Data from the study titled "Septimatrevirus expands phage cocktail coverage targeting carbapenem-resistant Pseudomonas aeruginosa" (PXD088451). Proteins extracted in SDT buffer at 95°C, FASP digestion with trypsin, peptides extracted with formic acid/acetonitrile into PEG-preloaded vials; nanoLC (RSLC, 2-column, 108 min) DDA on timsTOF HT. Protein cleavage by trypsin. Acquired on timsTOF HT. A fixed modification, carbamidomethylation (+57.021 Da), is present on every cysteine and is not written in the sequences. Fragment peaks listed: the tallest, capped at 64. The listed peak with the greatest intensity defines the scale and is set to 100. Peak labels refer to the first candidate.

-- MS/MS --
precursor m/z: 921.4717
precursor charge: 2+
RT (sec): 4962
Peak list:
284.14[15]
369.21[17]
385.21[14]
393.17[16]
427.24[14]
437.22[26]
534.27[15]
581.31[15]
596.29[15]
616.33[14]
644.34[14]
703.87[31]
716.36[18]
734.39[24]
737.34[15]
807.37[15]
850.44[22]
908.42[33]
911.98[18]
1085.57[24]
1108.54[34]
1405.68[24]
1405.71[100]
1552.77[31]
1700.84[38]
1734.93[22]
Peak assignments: y8 807.37 | y9 908.42 | y11 1108.54 | y14 1405.71 | y15 1552.77 | y16^2 850.44 | b4 437.22 | b5 534.27 | b7 734.39 | b7-H2O 716.36 | internal-PSIS 385.21
Top candidate: AAFFPSISLTANAGTMSR, fairly high
Formula: C81H128N22O25S | Cleavages seen: 7 of 17